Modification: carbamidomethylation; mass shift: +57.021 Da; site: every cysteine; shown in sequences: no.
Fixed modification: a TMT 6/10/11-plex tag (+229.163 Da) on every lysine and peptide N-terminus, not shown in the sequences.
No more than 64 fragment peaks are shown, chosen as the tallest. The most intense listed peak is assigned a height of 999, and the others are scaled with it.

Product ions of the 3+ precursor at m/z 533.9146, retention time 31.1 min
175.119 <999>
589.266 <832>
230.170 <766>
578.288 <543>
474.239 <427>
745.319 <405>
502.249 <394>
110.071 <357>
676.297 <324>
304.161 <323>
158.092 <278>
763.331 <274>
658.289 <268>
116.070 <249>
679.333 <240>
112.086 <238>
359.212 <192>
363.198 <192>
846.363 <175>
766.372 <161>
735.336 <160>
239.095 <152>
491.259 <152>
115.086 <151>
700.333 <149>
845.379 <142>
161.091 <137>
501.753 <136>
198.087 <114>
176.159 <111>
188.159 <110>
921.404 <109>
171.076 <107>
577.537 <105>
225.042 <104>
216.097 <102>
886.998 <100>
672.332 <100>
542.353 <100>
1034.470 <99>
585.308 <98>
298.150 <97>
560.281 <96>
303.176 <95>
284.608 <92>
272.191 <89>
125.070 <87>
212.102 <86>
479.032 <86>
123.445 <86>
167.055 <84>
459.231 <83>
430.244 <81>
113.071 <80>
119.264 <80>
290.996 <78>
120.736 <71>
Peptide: EDDSSASTSQSTR
Confidence in the match: 0.99
PTMs: only the fixed ones | Chemical formula: C58[13C]4H103N18[15N]O30 | Calculated monoisotopic mass: 1598.7223 Da | Cleavages seen: 11 of 12 | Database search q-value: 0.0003 | Precursor neutral mass: 1598.722 Da | Order taken from the database: S11-T12
Fragment assignments:
175.12 y(1)
363.20 y(3)
491.26 y(4)
578.29 y(5)
679.33 y(6)
766.37 y(7)
359.21 b(1)
474.24 b(2)
589.27 b(3)
676.30 b(4)
763.33 b(5)
921.40 b(7)
158.09 y(1)-NH3
560.28 y(5)-H2O
658.29 b(4)-H2O
745.32 b(5)-H2O
735.34 a(5)
198.09 int SQ-H2O
216.10 int SQ
112.09 immonium R-NH3
230.17 intact tag

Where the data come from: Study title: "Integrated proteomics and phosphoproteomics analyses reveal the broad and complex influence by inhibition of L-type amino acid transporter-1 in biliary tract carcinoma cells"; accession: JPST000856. Species of origin: Homo sapiens. Cleavage enzyme: trypsin. MS used: Q Exactive.